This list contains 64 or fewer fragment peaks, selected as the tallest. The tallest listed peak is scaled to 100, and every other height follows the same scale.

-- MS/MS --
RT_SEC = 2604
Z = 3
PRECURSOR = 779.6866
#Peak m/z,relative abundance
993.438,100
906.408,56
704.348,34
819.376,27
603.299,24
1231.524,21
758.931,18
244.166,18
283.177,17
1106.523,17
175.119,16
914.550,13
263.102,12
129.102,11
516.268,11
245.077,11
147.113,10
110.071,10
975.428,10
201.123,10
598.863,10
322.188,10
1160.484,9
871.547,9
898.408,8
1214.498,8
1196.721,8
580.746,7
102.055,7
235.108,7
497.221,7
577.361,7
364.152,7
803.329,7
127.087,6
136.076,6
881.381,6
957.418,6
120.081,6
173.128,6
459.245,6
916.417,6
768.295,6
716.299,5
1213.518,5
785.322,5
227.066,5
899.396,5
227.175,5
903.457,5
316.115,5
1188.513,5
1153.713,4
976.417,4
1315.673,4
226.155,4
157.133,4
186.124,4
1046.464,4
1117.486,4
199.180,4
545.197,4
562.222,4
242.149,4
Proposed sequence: EDYHK[Carbamyl]SLEDALSSDTSGHFR, 0.70; or [Carbamyl]-EDYHKSLEDALSSDTSGHFR, 0.30
Localization is not certain.
Precursor neutral mass: 2336.038 Da
Assignments (first sequence):
| m/z | ion |
|---|---|
| 993.438 | y9 |
| 906.408 | y8 |
| 704.348 | y6 |
| 819.376 | y7 |
| 603.299 | y5 |
| 1231.524 | b10 |
| 1106.523 | y10 |
| 175.119 | y1 |
| 516.268 | y4 |
| 245.077 | b2 |
| 110.071 | imm(H) |
| 975.428 | y9-H2O |
| 201.123 | SL internal |
| 322.188 | y2 |
| 1160.484 | b9 |
| 898.408 | b7-H2O |
| 1214.498 | b10-NH3 |
| 580.746 | b9(2+) |
| 102.055 | a1 |
| 497.221 | y9(2+) |
| 803.329 | b6 |
| 136.076 | imm(Y) |
| 120.081 | imm(F) |
| 173.128 | SL-CO internal |
| 459.245 | y3 |
| 916.417 | b7 |
| 716.299 | b5 |
| 1213.518 | b10-H2O |
| 785.322 | b6-H2O |
| 227.066 | b2-H2O |
| 899.396 | b7-NH3 |
| 316.115 | EDA internal |
| 976.417 | y9-NH3 |
| 545.197 | b4 |

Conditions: The sample comes from Homo sapiens. Experimental condition: clinical group: histologically normal; time: adult; material: CD4+ T cells; extract: SDS-PAGE gel protein fractionation; method: gel fractionation, LTQ Orbitrap Velos; fraction: 35. For digestion, trypsin was used. Fragmentation type: HCD.